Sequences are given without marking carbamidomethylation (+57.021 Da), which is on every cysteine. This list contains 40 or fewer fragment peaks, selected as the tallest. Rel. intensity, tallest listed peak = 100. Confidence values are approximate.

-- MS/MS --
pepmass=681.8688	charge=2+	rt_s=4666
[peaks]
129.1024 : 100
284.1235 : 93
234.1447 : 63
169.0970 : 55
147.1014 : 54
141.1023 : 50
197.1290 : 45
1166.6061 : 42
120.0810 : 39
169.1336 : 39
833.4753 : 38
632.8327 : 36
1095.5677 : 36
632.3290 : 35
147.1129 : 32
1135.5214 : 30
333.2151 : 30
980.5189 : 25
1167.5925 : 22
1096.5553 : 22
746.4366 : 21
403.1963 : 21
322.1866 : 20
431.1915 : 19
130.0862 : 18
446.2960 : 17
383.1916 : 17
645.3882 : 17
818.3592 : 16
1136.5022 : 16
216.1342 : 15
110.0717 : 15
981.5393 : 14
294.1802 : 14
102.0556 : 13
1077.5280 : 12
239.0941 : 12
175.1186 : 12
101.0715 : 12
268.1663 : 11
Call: VPADFSTAQIVSK, probability 99%
Precursor error: +2.9 ppm | Bond coverage: 11 of 12 | Species: Chlamydomonas reinhardtii | Observed mass: 1361.723 Da | Residues whose order the peaks leave open: A8-Q9
Identified fragments:
immonium Q 101.0715
immonium F 120.0810
y1-H2O 129.1024
y1-NH3 130.0862
internal-PA-CO 141.1023
y1 147.1129
internal-PA 169.0970
a2 169.1336
b2 197.1290
y2-H2O 216.1342
y2 234.1447
b3 268.1663
internal-PAD 284.1235
y3 333.2151
b4 383.1916
internal-PADF 431.1915
y4 446.2960
y12++ 632.3290
y12++ M+1 632.8327
y6 645.3882
y7 746.4366
y8 833.4753
y10 1095.5677
y11 1166.6061

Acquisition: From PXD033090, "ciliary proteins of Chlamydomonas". The analysed material came from Chlamydomonas reinhardtii. Experimental condition: strain: 21gr (CC-1690, mt+); genotype: wild type; material: cilia. Proteolysis was carried out with trypsin. Setup: Q Exactive HF, HCD.